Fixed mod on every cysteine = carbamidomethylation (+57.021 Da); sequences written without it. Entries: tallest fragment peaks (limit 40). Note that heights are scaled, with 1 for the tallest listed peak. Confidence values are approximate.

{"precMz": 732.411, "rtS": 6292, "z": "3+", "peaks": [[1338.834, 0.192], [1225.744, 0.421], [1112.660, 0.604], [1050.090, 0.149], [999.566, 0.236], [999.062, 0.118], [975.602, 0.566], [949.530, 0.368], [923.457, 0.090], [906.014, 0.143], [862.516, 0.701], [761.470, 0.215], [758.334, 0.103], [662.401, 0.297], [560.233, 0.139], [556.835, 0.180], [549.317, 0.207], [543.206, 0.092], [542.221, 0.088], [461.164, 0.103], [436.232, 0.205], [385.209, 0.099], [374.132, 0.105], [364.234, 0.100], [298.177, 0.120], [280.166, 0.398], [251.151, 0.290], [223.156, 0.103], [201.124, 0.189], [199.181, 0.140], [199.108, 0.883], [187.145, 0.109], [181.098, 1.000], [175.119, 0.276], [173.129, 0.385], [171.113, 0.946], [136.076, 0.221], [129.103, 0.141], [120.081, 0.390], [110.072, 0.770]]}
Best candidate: PTVSSGNDVILHLTVLLFNR
Confidence: 0.99
Modifications: none | Elemental formula: C99H163N27O29 | Bond coverage: 14 of 19 | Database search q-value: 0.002 | Precursor neutral mass: 2194.211 Da
Annotated peaks: 175.119 y1, 436.232 y3, 549.317 y4, 662.401 y5, 761.470 y6, 862.516 y7, 975.602 y8, 1112.660 y9, 556.835 y9^2+, 1225.744 y10, 1338.834 y11, 906.014 y16^2+, 949.530 y17^2+, 999.062 y18^2+, 199.108 b2, 298.177 b3, 385.209 b4, 758.334 b8, 181.098 b2-H2O, 280.166 b3-H2O, 171.113 a2, 173.129 int. TV-CO, 201.124 int. TV, 223.156 int. LH-CO, 251.151 int. LH, 364.234 int. ILH, 374.132 int. SGND, 110.072 imm(H), 120.081 imm(F), 999.566 y18^2+ M+1

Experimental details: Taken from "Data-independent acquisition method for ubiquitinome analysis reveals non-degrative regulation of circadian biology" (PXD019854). Sample: Homo sapiens. Sample details: strain: U2OS; material: cells; treatment: MG132 (proteasome inhibitor); dose: 10 µM; time: 4 h; medium: DMEM with 10% fetal bovine serum; extract: diGly (K-ε-GG) antibody enrichment; fraction: pool P2. The digest was prepared with trypsin. Acquisition details: instrument Q Exactive, fragmentation HCD.